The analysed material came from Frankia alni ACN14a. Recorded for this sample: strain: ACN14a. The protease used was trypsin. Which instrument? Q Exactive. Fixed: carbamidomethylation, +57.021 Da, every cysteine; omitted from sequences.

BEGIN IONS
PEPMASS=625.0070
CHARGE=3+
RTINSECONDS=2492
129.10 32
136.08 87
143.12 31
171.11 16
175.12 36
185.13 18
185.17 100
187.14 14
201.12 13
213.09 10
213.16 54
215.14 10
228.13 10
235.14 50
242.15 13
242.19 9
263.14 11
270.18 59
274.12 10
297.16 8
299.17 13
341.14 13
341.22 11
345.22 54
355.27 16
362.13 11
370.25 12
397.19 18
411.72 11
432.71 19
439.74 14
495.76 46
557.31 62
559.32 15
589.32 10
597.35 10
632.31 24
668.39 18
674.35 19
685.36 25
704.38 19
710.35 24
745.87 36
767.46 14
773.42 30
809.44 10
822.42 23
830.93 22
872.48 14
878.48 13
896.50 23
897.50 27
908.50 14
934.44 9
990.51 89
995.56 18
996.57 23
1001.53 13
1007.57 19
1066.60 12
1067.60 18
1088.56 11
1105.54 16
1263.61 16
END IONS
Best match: LVGIAGVSADPAHQPDIGR
Reliability: fairly confident
Next best: none close
Modifications: none; Elemental formula: C81H133N25O26; Calculated mass: 1871.9854 Da; Precursor mass error: +7.4 ppm; Share of listed intensity explained: 55%; Backbone bonds with an ion: 12 of 18; Source protein: Cytosolic nonspecific dipeptidase (Glutamate carboxypeptidase-like protein 1) (FRAAL3240, Q0RKS1); Residues whose order the peaks leave open: L1-V2, G6-V7, S8-A9, P11-A12, P15-D16, I17-G18
Assignments:
mz,ion
143.12,GI-CO internal
171.11,GI internal
175.12,y1
185.13,IA internal
185.17,a2
213.09,DP internal
213.16,b2
228.13,AGV internal
242.15,GIA internal
242.19,a3
270.18,b3
299.17,GIAG internal
341.14,QPD internal
341.22,VGIA internal
345.22,y3
411.72,y7²⁺
495.76,y9²⁺
557.31,y5
632.31,y12²⁺
685.36,y6
710.35,y14²⁺
745.87,y15²⁺
822.42,y7
830.93,y17²⁺
990.51,y9
1105.54,y10
1263.61,y12
Looks chimeric with: VYDSPDQAVEVAHTALR/3 at m/z 624.31, with b2 263.14, y5 597.35, y6 668.39, y7 767.46, y8 896.50, y9 995.56, y10 1066.60